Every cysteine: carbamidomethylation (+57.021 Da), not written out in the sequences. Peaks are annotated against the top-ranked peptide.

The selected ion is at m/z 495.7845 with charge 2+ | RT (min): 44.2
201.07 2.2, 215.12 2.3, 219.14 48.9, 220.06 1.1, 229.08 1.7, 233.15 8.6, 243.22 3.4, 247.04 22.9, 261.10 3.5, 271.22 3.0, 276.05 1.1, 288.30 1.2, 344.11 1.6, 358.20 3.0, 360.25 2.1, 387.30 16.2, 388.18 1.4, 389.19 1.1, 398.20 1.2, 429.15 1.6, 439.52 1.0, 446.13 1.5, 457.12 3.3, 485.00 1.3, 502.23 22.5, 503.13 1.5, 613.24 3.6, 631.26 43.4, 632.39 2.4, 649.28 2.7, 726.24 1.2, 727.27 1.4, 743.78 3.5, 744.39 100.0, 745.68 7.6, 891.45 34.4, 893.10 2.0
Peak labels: 219.14: a2, 247.04: b2, 271.22: y2-NH3, 360.25: b3, 387.30: y3, 388.18: y3 iso1, 502.23: y4, 503.13: y4 iso1, 613.24: y5-H2O, 631.26: y5, 632.39: y5 iso1, 744.39: y6, 891.45: y7
Peptide candidates:
  VFLEN(+0.98)VIR | probable, 90%
Modified residues: deamidation on N5
Intensity explained: 84%
Protein match: Histone H4 (H4C1, P62805)
Position in protein: 61-68
Species: Homo sapiens
Observed mass: 989.554 Da

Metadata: Sample origin: Homo sapiens. Digestion enzyme: trypsin. Spectra from Orbitrap Fusion Lumos, fragmentation method HCD. MS2 resolution: low (0.5 m/z tolerance).